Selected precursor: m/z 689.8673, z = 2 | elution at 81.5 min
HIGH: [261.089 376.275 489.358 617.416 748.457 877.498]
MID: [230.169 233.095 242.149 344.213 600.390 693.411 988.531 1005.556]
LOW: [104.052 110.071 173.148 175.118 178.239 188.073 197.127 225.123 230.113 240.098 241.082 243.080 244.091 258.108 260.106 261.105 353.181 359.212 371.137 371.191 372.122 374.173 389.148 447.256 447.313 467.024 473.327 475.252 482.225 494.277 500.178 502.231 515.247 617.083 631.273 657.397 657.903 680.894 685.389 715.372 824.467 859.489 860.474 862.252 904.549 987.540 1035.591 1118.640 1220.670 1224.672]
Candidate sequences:
* MELQEMQLK[TMT6plex]: about even
* MEIQEMQLK[TMT6plex]: about even
These differ only by I and L, which have the same mass.
Observed mass: 1377.720 Da
Labelled peaks for the leading candidate:
y1 +K[TMT6plex]	376.28
y2 +L	489.36
y3 +Q	617.42
y4 +M	748.46
y5 +E	877.50
y6 +Q	1005.56
y7 +L	1118.64
b2 +ME	261.09
b3 +L	374.17
b4 +Q	502.23
b5 +E	631.27
y3-NH3	600.39
y5-H2O	859.49
y5-NH3	860.47
y6-H2O	987.54
y6-NH3	988.53
y6-H2O 2+	494.28
b2-H2O	243.08
a2	233.10
internal QE-CO	230.11
internal QE-H2O	240.10
internal LQ	242.15
internal QE	258.11
internal MQ	260.11
internal ELQ-H2O	353.18
internal QEM-H2O	371.14
internal ELQ	371.19
internal QEM	389.15
imm(M)	104.05
intact tag	230.17

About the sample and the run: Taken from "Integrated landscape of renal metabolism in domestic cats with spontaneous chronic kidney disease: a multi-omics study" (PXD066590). organism=Felis catus. The study profiles metabolic reprogramming in the kidneys of domestic cats with spontaneous chronic kidney disease, comparing healthy controls, early-stage (IRIS 1/2) and late-stage (IRIS 3/4) CKD. Renal cortex and medulla proteomes were measured with TMT 6-plex multiplexing, with pooled reference channels in every set, alongside serum metabolomics and tissue RNA-seq. Sample details: material: kidney cortex. Enzyme: trypsin. Source instrument: Orbitrap Fusion Lumos.